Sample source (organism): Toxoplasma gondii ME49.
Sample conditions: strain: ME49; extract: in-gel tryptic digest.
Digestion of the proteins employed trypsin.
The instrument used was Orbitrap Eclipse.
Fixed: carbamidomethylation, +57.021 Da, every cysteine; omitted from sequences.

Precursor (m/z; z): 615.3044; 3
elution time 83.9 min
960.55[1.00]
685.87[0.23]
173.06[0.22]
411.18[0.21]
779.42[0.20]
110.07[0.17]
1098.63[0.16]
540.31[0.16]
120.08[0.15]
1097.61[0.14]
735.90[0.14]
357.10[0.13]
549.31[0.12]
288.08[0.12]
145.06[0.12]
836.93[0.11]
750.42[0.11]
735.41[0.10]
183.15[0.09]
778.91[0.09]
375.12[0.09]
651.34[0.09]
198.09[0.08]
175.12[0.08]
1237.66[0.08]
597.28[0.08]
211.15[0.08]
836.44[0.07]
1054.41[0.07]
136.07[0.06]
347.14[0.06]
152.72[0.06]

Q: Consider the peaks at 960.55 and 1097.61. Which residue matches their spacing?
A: Difference 137.06, in line with histidine (H) (residue mass 137.06).

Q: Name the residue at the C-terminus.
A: R, that is, arginine.

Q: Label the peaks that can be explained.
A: 175.12 is y1 +R | 651.34 is y5 | 750.42 is y6 +V | 960.55 is y8 +PI | 1097.61 is y9 +H | 549.31 is y9++ | 685.87 is y11++ +CI | 735.41 is y12++ +V | 778.91 is y13++ +S | 836.44 is y14++ +D | 173.06 is b2 +DG | 288.08 is b3 +D | 375.12 is b4 +S | 597.28 is b11++ | 540.31 is y9-H2O++ | 357.10 is b4-H2O | 145.06 is a2 | 183.15 is internal PI-CO | 211.15 is internal PI | 347.14 is internal SVC | 411.18 is internal CIH | 110.07 is imm. H | 120.08 is imm. F

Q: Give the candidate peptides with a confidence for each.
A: DGDSVCIHPIVSEFIR [0.99]

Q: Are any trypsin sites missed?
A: No missed sites.